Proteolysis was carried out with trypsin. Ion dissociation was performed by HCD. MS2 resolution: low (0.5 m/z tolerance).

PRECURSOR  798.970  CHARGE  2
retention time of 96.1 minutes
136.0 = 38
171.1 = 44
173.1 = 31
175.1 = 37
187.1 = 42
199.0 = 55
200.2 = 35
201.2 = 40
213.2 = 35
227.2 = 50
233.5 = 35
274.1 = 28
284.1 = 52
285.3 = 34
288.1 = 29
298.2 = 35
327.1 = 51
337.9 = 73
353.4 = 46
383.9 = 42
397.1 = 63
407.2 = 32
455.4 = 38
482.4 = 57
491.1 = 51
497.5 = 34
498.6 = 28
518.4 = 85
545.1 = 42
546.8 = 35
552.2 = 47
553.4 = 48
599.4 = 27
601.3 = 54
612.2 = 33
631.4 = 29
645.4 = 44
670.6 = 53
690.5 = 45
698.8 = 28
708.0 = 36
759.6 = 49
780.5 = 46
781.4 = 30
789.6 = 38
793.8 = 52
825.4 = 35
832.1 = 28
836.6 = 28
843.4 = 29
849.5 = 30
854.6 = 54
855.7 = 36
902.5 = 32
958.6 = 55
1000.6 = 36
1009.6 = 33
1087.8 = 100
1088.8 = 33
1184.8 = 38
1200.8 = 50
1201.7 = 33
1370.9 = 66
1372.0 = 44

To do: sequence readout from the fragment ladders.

Precursor (2+) at m/z 798.970: neutral mass 1595.925 Da.

y series, C-terminal end first, starting from the mass of water plus a proton (19.018):
y1 175.1: +156.1 = R
y2 288.1: +113.0 = L/I
y4 518.4: +230.3 = a gap that could be D + D, or E + T, or M + V
y5 631.4: +113.0 = L/I
y6 759.6: +128.2 = K/Q
y8 958.6: +199.0 = a gap that could be A + K/Q
y9 1087.8: +129.2 = E
y10 1200.8: +113.0 = L/I
y12 1370.9: +170.1 = a gap that could be A + V, or G + L/I
Step from the final y ion to the whole peptide (MH+): 226.0 = a gap that could be E + P, or L/I + L/I

b ions: N-terminus first, starting mass one proton (1.007):
b2 227.2: +226.2 = a gap that could be E + P, or L/I + L/I
b3 284.1: +56.9 = G

Given the precursor mass, the b ion at 284.1 and the y ion at 1200.8 break bonds that are 113.0 apart: L/I

Sequence with mass gaps: [226.2]GLLE[199.0](K/Q)L[230.3]LR. Read L as L or I.

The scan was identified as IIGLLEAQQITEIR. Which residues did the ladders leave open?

Gap 226.2 -> II (226.168)
Gap 199.0 -> AQ (199.096)
Gap 230.3 -> TE (230.090)
Its calculated mass is 1595.925 Da, and the precursor gives 1595.925.

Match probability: 99%
Peak labels:
  175.1 y1
  227.2 b2
  284.1 b3
  288.1 y2
  518.4 y4
  631.4 y5
  759.6 y6
  958.6 y8
  1087.8 y9
  1088.8 y9 13C
  1200.8 y10
  1201.7 y10 13C
  1370.9 y12
  1372.0 y12 13C